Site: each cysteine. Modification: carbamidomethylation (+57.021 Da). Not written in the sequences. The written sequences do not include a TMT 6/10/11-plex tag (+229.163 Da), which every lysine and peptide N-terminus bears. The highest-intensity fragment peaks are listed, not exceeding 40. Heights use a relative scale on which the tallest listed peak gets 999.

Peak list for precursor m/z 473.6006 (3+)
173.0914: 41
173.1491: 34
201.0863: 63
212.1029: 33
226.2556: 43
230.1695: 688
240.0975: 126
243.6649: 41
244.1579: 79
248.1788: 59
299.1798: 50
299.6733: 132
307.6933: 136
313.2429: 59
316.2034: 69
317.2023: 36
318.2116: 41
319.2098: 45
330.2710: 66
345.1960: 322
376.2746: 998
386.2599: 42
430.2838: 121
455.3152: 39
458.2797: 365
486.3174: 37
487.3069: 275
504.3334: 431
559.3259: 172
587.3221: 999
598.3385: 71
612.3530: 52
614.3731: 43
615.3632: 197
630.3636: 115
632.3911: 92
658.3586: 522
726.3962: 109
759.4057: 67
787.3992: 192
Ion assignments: [(376.2746, "y1 +K"), (504.3334, "y2 +Q"), (632.3911, "y3 +Q"), (345.1960, "b1 +D"), (458.2797, "b2 +L"), (587.3221, "b3 +E"), (658.3586, "b4 +A"), (787.3992, "b5 +E"), (487.3069, "y2-NH3"), (244.1579, "y2-NH3 2+"), (615.3632, "y3-NH3"), (317.2023, "a1"), (430.2838, "a2"), (559.3259, "a3"), (630.3636, "a4"), (759.4057, "a5"), (173.0914, "int(EA-CO)"), (201.0863, "int(EA)"), (230.1695, "cleaved tag")]
Best hit: DLEAEQQK
ID confidence: very strong
Alternatives: -
Modifications: only the fixed ones | Chemical formula: C55[13C]8H105N13[15N]2O21 | Theoretical neutral mass: 1417.7819 Da | Mass error: -1.3 ppm | Explained intensity: 81% | Bond coverage: 7 of 7 | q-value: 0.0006 | Measured neutral mass: 1417.780 Da

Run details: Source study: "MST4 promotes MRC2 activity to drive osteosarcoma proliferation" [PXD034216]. Organism of origin: Homo sapiens. Conditions of this sample: strain: SaOS-2; material: osteosarcoma cells; tmt mix: MST4 overexpression and empty vector control, three replicates each. The protein sample was treated with trypsin for digestion. For these measurements the instrument was Orbitrap Fusion and fragmentation was done by HCD.